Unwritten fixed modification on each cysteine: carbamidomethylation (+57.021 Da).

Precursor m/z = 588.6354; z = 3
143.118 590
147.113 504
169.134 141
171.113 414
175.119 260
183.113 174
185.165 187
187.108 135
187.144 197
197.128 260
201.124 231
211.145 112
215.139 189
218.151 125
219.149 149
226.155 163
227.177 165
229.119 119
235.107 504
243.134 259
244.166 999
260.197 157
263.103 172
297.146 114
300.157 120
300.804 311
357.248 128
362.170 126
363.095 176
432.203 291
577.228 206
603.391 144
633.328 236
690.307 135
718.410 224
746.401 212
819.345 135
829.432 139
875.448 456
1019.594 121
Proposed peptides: {"ITSCDIEVQDFVIPK": 0.99}
Modified residues: only the fixed ones | Molecular formula: C78H126N18O26S | Calculated monoisotopic mass: 1762.8811 Da | Intensity explained: 39% | Bonds covered: 9 of 14 | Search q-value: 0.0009 | Precursor neutral mass: 1762.884 Da | Order not shown by the fragments: I1-T2, S3-D5, V8-Q9, F11-V12
Peak assignments: 147.113 is y1 +K, 244.166 is y2 +P, 357.248 is y3 +I, 603.391 is y5 +FV, 718.410 is y6 +D, 215.139 is b2 +IT, 577.228 is b5 +SCD, 690.307 is b6 +I, 819.345 is b7 +E, 226.155 is y2-H2O, 829.432 is y7-NH3, 197.128 is b2-H2O, 187.144 is a2, 362.170 is DFV internal, 363.095 is SCD internal

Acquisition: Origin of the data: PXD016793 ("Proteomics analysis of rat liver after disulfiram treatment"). The origin of the sample is Rattus norvegicus. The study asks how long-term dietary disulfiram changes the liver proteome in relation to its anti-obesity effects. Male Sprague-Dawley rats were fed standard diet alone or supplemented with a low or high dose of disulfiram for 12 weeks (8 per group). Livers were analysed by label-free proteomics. The protein sample was treated with trypsin for digestion. Instrument and fragmentation method: Q Exactive, HCD.